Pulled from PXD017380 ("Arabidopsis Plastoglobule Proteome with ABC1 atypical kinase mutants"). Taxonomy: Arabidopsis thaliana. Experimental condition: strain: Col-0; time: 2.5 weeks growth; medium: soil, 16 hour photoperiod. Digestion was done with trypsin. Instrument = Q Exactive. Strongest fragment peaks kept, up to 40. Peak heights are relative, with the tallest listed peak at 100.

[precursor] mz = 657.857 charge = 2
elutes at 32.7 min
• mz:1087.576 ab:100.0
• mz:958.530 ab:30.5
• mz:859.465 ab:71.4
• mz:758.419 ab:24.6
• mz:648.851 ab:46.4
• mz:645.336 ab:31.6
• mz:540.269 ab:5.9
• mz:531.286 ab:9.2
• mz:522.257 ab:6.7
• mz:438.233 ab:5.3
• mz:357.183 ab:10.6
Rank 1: QVEVTINGIGER 0.99
Bond coverage: 6 of 11
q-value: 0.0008
Observed mass: 1313.699 Da
Residues the ladder does not order: Q1-V2, G8-R12
Marked peaks: y5 at 531.29, y6 at 645.34, y7 at 758.42, y8 at 859.47, y9 at 958.53, y10 at 1087.58, b3 at 357.18, b4-H2O at 438.23, b5-NH3 at 540.27, precursor-H2O^2 at 648.85